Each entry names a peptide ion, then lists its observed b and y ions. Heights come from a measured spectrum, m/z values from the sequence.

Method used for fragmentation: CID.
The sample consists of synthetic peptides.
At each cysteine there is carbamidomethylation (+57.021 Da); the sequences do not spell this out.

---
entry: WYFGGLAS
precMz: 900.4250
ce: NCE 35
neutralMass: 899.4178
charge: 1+
peaks:
  - [347.193, 50, "y4"]
  - [350.150, 30, "b2"]
  - [404.214, 30, "y5"]
  - [497.218, 40, "b3"]
  - [551.282, 220, "y6"]
  - [554.240, 40, "b4"]
  - [611.261, 70, "b5"]
  - [714.346, 20, "y7"]
  - [724.345, 869, "b6"]
  - [795.382, 999, "b7"]

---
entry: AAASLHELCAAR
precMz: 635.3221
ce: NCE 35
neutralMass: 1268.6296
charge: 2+
peaks:
  - [246.156, 20, "y2"]
  - [301.151, 30, "b4"]
  - [317.193, 40, "y3"]
  - [414.235, 50, "b5"]
  - [428.708, 270, "y7++"]
  - [477.224, 180, "y4"]
  - [485.250, 70, "y8++"]
  - [528.766, 200, "y9++"]
  - [548.266, 10, "b11++"]
  - [551.294, 170, "b6"]
  - [564.285, 400, "y10++"]
  - [590.308, 310, "y5"]
  - [599.803, 100, "y11++"]
  - [680.336, 150, "b7"]
  - [719.350, 500, "y6"]
  - [793.420, 120, "b8"]
  - [856.409, 999, "y7"]
  - [953.451, 40, "b9"]
  - [969.493, 140, "y8"]
  - [1024.488, 40, "b10"]
  - [1056.526, 80, "y9"]
  - [1095.525, 60, "b11"]
  - [1127.563, 30, "y10"]

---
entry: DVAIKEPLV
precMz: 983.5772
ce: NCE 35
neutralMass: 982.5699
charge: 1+
peaks:
  - [286.140, 50, "b3"]
  - [328.223, 20, "y3"]
  - [399.224, 130, "b4"]
  - [457.266, 20, "y4"]
  - [527.319, 60, "b5"]
  - [585.361, 130, "y5"]
  - [656.361, 999, "b6"]
  - [698.445, 50, "y6"]
  - [753.414, 30, "b7"]
  - [769.482, 40, "y7"]
  - [866.498, 160, "b8"]
  - [868.550, 80, "y8"]

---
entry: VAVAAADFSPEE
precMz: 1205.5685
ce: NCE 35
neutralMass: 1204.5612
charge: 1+
peaks:
  - [374.156, 50, "y3"]
  - [412.255, 30, "b5"]
  - [461.188, 40, "y4"]
  - [483.293, 50, "b6"]
  - [598.320, 100, "b7"]
  - [608.256, 20, "y5"]
  - [723.283, 60, "y6"]
  - [745.388, 360, "b8"]
  - [794.320, 120, "y7"]
  - [832.420, 999, "b9"]
  - [865.357, 90, "y8"]
  - [929.473, 20, "b10"]
  - [936.395, 130, "y9"]
  - [1035.463, 60, "y10"]
  - [1058.515, 240, "b11"]

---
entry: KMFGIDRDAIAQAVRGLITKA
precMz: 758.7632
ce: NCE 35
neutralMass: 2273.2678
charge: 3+
peaks:
  - [319.198, 40, "y3"]
  - [432.282, 20, "y4"]
  - [482.239, 20, "b8++"]
  - [517.758, 30, "b9++"]
  - [528.830, 20, "y10++"]
  - [564.348, 20, "y11++"]
  - [574.300, 60, "b10++"]
  - [577.317, 30, "b5"]
  - [602.387, 30, "y6"]
  - [609.819, 70, "b11++"]
  - [620.890, 20, "y12++"]
  - [656.409, 80, "y13++"]
  - [673.848, 40, "b12++"]
  - [692.344, 140, "b6"]
  - [709.366, 70, "b13++"]
  - [713.922, 20, "y14++"]
  - [791.973, 180, "y15++"]
  - [836.951, 90, "b15++"]
  - [848.445, 20, "b7"]
  - [849.487, 40, "y16++"]
  - [857.557, 50, "y8"]
  - [865.462, 30, "b16++"]
  - [906.029, 20, "y17++"]
  - [922.004, 290, "b17++"]
  - [928.594, 50, "y9"]
  - [934.539, 90, "y18++"]
  - [963.472, 300, "b8"]
  - [978.546, 999, "b18++"]
  - [1008.073, 350, "y19++"]
  - [1029.070, 819, "b19++"]
  - [1034.509, 20, "b9"]
  - [1056.652, 40, "y10"]
  - [1073.594, 250, "y20++"]
  - [1093.117, 10, "b20++"]
  - [1127.690, 30, "y11"]
  - [1147.593, 30, "b10"]
  - [1218.630, 20, "b11"]

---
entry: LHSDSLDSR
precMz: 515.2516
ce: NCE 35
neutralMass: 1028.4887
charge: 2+
peaks:
  - [175.119, 30, "y1"]
  - [227.108, 20, "b4++"]
  - [245.635, 30, "y4++"]
  - [251.150, 440, "b2"]
  - [262.151, 549, "y2"]
  - [338.182, 50, "b3"]
  - [346.664, 10, "y6++"]
  - [377.178, 30, "y3"]
  - [384.680, 40, "b7++"]
  - [390.180, 20, "y7++"]
  - [428.196, 60, "b8++"]
  - [453.209, 90, "b4"]
  - [458.710, 400, "y8++"]
  - [490.262, 120, "y4"]
  - [540.241, 20, "b5"]
  - [577.294, 100, "y5"]
  - [653.325, 60, "b6"]
  - [692.321, 110, "y6"]
  - [768.352, 569, "b7"]
  - [779.353, 999, "y7"]
  - [855.384, 20, "b8"]

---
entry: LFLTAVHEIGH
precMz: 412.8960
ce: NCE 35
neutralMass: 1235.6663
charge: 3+
peaks:
  - [261.160, 190, "b2"]
  - [346.180, 20, "y6++"]
  - [374.244, 30, "b3"]
  - [381.698, 80, "y7++"]
  - [391.732, 10, "b7++"]
  - [432.222, 140, "y8++"]
  - [488.764, 999, "y9++"]
  - [562.298, 150, "y10++"]
  - [592.284, 20, "y5"]

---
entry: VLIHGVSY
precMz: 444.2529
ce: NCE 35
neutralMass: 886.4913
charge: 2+
peaks:
  - [182.081, 539, "y1"]
  - [213.160, 160, "b2"]
  - [269.113, 859, "y2"]
  - [353.716, 50, "b7++"]
  - [394.719, 10, "y7++"]
  - [425.203, 40, "y4"]
  - [463.303, 80, "b4"]
  - [520.324, 20, "b5"]
  - [562.262, 50, "y5"]
  - [619.393, 999, "b6"]
  - [675.346, 529, "y6"]
  - [706.425, 709, "b7"]
  - [788.430, 70, "y7"]

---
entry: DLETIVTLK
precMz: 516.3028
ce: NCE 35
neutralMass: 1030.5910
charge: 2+
peaks:
  - [229.118, 350, "b2"]
  - [260.197, 30, "y2"]
  - [358.161, 200, "b3"]
  - [361.245, 250, "y3"]
  - [402.247, 50, "y7++"]
  - [459.209, 130, "b4"]
  - [460.313, 270, "y4"]
  - [572.293, 90, "b5"]
  - [573.397, 180, "y5"]
  - [671.361, 150, "b6"]
  - [674.445, 559, "y6"]
  - [772.409, 40, "b7"]
  - [803.487, 999, "y7"]
  - [885.493, 30, "b8"]

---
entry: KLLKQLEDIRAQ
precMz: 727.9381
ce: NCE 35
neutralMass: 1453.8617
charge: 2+
peaks:
  - [242.186, 60, "b2"]
  - [355.270, 80, "b3"]
  - [374.215, 90, "y3"]
  - [422.730, 20, "y7++"]
  - [427.279, 20, "b7++"]
  - [483.365, 150, "b4"]
  - [484.792, 140, "b8++"]
  - [486.759, 549, "y8++"]
  - [487.299, 999, "y4"]
  - [541.334, 20, "b9++"]
  - [550.807, 40, "y9++"]
  - [602.326, 130, "y5"]
  - [607.349, 170, "y10++"]
  - [611.424, 70, "b5"]
  - [619.385, 200, "b10++"]
  - [654.904, 569, "b11++"]
  - [663.891, 559, "y11++"]
  - [731.368, 10, "y6"]
  - [844.452, 240, "y7"]
  - [853.551, 100, "b7"]
  - [968.578, 819, "b8"]
  - [972.511, 350, "y8"]
  - [1081.662, 90, "b9"]
  - [1100.606, 260, "y9"]
  - [1213.690, 210, "y10"]
  - [1308.800, 130, "b11"]
  - [1326.774, 60, "y11"]